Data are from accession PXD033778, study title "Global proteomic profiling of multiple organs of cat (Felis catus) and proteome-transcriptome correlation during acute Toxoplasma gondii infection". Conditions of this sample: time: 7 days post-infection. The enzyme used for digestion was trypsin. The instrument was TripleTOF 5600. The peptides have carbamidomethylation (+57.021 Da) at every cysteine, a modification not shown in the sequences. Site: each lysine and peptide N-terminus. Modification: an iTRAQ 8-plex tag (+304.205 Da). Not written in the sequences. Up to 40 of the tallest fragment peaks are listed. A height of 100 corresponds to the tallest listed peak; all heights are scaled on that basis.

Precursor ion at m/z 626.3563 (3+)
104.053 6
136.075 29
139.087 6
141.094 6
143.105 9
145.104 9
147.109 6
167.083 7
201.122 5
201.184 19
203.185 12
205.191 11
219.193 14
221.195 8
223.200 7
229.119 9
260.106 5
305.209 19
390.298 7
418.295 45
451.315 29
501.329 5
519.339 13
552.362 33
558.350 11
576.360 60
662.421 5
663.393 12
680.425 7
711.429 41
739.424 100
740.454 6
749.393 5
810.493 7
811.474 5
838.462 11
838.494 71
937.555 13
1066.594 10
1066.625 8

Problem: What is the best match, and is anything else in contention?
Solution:
- ITGYVVEMQTK	99%

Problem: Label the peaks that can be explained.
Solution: 451.315 (y1), 552.362 (y2), 680.425 (y3), 811.474 (y4), 418.295 (b1), 519.339 (b2), 576.360 (b3), 739.424 (b4), 838.494 (b5), 937.555 (b6), 1066.594 (b7), 662.421 (y3-H2O), 663.393 (y3-NH3), 501.329 (b2-H2O), 558.350 (b3-H2O), 390.298 (a1), 711.429 (a4), 810.493 (a5), 201.122 (internal VE-CO), 229.119 (internal VE), 260.106 (internal MQ), 104.053 (imm(M)), 136.075 (imm(Y)), 305.209 (intact tag)

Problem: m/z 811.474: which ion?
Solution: At m/z 811.474: y4, corresponding to the last 4 residues (MQTK), charge 1+.